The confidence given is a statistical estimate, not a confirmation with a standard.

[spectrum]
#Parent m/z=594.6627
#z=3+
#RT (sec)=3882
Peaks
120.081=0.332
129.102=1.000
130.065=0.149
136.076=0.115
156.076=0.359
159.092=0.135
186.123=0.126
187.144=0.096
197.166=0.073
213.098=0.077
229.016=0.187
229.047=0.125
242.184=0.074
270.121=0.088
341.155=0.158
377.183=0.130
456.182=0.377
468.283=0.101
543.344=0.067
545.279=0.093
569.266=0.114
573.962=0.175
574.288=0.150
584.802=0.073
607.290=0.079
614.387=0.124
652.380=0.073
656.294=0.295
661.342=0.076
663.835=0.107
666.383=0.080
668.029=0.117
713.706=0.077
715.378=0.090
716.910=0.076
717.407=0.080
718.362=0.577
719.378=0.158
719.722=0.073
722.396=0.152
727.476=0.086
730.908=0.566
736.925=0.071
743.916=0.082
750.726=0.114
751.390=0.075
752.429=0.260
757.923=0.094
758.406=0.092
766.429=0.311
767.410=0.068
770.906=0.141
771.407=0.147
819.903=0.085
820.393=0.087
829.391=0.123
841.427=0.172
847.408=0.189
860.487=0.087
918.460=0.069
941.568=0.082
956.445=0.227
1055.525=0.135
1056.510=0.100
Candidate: KLTLSALVDGKSIN[Deamidated]AGGH (confidence 0.99)
PTMs: deamidation on N14; Chemical formula: C77H132N22O26; Precursor error: -1.1 ppm; Intensity explained: 29%; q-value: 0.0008; Source protein: Non-selective voltage-gated ion channel VDAC2 (VDAC2, P45880); Protein positions: 267-284; Observed mass: 1780.966 Da
Identified fragments: 156.076 (y1) | 213.098 (y2) | 242.184 (b2) | 270.121 (y3) | 341.155 (y4) | 456.182 (y5) | 543.344 (b5) | 569.266 (y6) | 584.802 (y12++) | 614.387 (b6) | 656.294 (y7) | 663.835 (y14++) | 727.476 (b7) | 770.906 (y16++) | 771.407 (y16++ isotope) | 841.427 (y9) | 941.568 (b9) | 956.445 (y10) | 1055.525 (y11)

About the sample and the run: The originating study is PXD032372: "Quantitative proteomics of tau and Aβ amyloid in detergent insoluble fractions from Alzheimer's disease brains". The analysed material came from Homo sapiens. The sample: material: frontal cortex; clinical group: Alzheimer's disease. Digest: Lys-N. Recorded with HCD fragmentation (instrument: Orbitrap Eclipse).